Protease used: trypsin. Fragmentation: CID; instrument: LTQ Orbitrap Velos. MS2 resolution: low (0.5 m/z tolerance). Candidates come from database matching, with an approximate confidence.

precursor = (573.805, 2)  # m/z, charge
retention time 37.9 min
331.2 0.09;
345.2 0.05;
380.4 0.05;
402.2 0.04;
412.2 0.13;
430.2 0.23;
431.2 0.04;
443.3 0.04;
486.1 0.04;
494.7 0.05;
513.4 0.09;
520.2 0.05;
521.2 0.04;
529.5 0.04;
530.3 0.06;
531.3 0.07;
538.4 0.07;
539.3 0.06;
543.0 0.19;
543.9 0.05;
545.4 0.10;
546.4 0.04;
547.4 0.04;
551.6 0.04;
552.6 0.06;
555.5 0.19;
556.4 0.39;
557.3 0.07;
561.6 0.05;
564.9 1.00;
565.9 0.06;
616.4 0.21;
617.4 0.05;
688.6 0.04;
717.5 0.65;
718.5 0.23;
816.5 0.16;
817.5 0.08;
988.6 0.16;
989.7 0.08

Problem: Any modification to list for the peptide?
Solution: No, nothing to report.

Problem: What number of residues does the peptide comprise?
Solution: Length: 12 residues.

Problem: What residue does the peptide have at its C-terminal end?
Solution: That is lysine (K).

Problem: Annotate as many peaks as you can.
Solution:
y5 545.4
y6 +A 616.4
y7 +T 717.5
y8 +V 816.5
y10 +GD 988.6
b5 430.2
b6 +T 531.3
b5-H2O 412.2
b6-H2O 513.4
a5 402.2
b4 or y3 331.2
p-H2O++ 564.9
b5 iso1 431.2
y5 iso1 546.4
y6 iso1 617.4
y7 iso1 718.5
y8 iso1 817.5
y10 iso1 989.7

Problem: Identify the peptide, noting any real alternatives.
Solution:
#1 GTGDVTADVLAK | confident, 99%

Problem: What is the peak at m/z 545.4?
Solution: m/z 545.4 represents y5, namely the last 5 residues (DVLAK), charge 1+.

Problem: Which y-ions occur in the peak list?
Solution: y5, y6, y7, y8 and y10.

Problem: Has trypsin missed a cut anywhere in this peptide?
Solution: None present.